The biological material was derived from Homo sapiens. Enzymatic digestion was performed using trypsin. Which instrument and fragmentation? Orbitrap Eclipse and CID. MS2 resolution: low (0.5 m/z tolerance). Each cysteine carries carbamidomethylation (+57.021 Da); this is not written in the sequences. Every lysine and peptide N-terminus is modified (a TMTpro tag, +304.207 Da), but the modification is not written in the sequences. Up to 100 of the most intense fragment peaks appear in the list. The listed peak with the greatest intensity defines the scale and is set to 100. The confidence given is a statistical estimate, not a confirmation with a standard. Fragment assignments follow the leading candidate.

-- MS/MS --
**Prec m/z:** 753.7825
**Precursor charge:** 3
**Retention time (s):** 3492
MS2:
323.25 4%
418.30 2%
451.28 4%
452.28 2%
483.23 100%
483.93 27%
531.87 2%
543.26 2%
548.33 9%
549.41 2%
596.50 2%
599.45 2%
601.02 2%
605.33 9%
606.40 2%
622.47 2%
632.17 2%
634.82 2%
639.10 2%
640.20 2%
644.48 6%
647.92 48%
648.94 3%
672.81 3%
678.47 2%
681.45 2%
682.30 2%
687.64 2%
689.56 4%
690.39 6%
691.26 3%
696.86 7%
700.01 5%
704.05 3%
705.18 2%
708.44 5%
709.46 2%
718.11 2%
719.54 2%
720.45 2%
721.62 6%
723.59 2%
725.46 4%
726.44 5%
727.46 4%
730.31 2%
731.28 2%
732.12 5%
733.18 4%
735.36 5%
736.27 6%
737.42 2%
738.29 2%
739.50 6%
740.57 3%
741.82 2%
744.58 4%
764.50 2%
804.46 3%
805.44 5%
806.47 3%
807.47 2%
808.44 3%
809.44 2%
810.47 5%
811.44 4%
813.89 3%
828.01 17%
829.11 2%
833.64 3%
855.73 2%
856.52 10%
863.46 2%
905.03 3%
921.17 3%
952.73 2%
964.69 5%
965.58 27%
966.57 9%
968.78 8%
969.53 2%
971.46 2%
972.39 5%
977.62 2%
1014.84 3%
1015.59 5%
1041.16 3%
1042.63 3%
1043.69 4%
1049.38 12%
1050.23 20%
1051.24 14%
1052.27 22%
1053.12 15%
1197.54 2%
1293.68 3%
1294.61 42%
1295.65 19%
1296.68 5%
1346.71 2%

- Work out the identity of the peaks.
  451.28 -> y1+ +K, 548.33 -> y2+ +P, 605.33 -> y3+ +G, 972.39 -> y6+ +GYF, 599.45 -> y8++ +PQ, 1294.61 -> y9+ +P, 647.92 -> y9++, 418.30 -> b1+ +L, 965.58 -> b3+ +KD, 483.23 -> b3++, 644.48 -> b6++ +PPQ, 828.01 -> b9++ +GYF, 856.52 -> b10++ +G, 905.03 -> b11++ +P, 549.41 -> y2+ isotope, 606.40 -> y3+ isotope, 966.57 -> b3+ isotope, 1295.65 -> y9+ isotope

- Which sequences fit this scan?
  LKDPPQGYFGPK (confidence 99%)

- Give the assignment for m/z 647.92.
  That peak, m/z 647.92, is y9++: the last 9 residues (PPQGYFGPK), charge 2+.

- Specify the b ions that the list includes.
  b1, b3, b6, b9, b10 and b11.

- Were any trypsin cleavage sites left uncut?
  missed=1; after K2.